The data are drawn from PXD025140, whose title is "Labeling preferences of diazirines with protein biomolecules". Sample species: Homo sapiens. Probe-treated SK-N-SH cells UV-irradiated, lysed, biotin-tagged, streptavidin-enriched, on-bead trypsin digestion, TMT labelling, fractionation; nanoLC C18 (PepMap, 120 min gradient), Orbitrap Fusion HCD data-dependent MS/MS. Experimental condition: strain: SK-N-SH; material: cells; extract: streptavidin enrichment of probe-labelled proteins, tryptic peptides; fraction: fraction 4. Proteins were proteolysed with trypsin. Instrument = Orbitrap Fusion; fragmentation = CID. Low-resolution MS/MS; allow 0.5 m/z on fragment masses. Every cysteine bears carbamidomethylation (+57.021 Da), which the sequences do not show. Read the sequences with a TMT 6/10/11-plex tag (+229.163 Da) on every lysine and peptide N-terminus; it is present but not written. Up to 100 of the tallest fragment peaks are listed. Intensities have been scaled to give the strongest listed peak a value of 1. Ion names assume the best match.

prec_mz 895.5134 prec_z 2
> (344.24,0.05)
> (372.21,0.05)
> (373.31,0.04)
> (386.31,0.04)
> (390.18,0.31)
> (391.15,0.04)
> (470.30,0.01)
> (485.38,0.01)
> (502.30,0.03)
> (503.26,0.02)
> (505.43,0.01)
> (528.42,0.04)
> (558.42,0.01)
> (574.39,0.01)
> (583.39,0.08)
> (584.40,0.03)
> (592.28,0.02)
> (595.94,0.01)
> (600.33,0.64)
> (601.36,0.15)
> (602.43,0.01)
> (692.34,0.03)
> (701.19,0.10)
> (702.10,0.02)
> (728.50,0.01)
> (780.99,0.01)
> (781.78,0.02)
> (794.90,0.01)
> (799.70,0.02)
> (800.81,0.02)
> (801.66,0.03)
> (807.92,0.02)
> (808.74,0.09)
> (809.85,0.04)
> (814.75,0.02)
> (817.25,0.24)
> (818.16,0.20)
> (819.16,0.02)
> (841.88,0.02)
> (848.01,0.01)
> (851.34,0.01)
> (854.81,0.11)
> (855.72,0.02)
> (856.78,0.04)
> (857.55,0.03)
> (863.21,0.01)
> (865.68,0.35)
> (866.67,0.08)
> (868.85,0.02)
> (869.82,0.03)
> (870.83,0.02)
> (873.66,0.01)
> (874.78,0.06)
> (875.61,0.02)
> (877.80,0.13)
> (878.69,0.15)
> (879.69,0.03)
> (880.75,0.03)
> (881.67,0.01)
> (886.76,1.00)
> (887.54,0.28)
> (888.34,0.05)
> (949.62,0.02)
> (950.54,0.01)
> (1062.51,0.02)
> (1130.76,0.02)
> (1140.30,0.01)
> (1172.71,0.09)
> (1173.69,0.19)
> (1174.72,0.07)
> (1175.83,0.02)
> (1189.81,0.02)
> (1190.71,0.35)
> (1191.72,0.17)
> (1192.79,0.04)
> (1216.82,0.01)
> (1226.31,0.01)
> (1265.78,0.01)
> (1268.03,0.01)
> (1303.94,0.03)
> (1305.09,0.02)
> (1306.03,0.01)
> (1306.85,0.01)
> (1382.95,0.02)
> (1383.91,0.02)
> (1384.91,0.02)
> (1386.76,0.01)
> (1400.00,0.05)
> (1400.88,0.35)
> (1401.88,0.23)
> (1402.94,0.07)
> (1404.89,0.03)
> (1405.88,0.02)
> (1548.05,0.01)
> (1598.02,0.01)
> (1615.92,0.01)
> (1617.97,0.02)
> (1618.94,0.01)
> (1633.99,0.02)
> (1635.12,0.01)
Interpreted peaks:
* 886.76 = precursor-H2O^2+
* 600.33 = b3
* 1190.71 = y8
* 1400.88 = b8
* 390.18 = y3
* 1401.88 = b8 M+1
* 1173.69 = y8-NH3
* 1191.72 = y8 M+1
* 601.36 = b3 M+1
* 701.19 = b8^2+
* 808.74 = b10^2+
* 1172.71 = y8-H2O
* 583.39 = b3-NH3
* 1174.72 = y8-NH3 M+1
* 372.21 = y3-H2O
* 391.15 = y3 M+1
* 386.31 = b1
* 1404.89 = y10
* 584.40 = b3-NH3 M+1
* 1062.51 = y7
* 1382.95 = b8-H2O
* 1405.88 = y10 M+1
* 592.28 = y5
Proposed peptides: {"RVDQLKSDQSR": "99%"}
Mods: only the fixed ones | Formula: C69[13C]8H134N22[15N]2O24 | Theoretical neutral mass: 1789.0212 Da | Precursor mass error: -5.0 ppm | Matched intensity: 57% | From protein: Keratin, type II cytoskeletal 1 (KRT1, P04264) | Species: Homo sapiens | Observed mass: 1789.012 Da